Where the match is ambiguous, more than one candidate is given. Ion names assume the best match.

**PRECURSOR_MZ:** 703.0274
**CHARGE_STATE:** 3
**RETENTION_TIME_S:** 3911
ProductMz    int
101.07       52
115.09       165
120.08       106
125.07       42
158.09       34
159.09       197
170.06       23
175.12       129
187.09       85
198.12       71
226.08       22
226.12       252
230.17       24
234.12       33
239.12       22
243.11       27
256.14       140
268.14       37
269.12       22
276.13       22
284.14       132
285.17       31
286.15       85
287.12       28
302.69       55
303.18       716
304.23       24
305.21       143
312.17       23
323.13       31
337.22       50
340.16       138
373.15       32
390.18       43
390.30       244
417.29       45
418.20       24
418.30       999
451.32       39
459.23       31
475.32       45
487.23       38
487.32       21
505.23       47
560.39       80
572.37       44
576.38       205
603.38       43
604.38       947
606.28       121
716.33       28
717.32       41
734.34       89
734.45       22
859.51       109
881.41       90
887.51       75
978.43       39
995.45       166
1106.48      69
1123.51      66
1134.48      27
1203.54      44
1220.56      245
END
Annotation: y1 (175.12) | y2 (303.18) | y3 (418.20) | y4 (505.23) | y5 (606.28) | y6 (734.34) | y7 (881.41) | y8 (995.45) | y9 (1123.51) | y10 (1220.56) | b1 (418.30) | b2 (604.38) | b4 (887.51) | y1-NH3 (158.09) | y2-H2O (285.17) | y2-NH3 (286.15) | y4-H2O (487.23) | y6-H2O (716.33) | y6-NH3 (717.32) | y8-NH3 (978.43) | y9-NH3 (1106.48) | y10-NH3 (1203.54) | a1 (390.30) | a2 (576.38) | a4 (859.51) | int(PQ-CO) (198.12) | int(PQ) (226.12) | int(QN) (243.11) | int(WP-CO) (256.14) | int(FQ) (276.13) | int(WP) (284.14) | int(PQN) (340.16) | int(QNF) (390.18) | immonium Q (101.07) | immonium F (120.08) | immonium W (159.09) | whole tag (305.21)
Rank 1: (tmtpro)-LWPWPQNFQTSDQR
Confidence: near certain
Close rivals: none in contention
Modifications: a TMTpro tag on the N-terminus; Molecular formula: C91[13C]7H140N24[15N]2O26; Precursor mass error: -0.2 ppm; Explained intensity: 84%; Bonds covered: 12 of 13; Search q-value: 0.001; Source protein: Beta-hexosaminidase subunit alpha (HEXA, P06865); Cleavage: one end was not made by the enzyme; Order not shown by the fragments: P3-W4

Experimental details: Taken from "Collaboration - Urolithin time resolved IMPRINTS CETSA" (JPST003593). The sample under study is from Homo sapiens. Digest: trypsin. Instrument used: Q Exactive. Fragmentation used: HCD.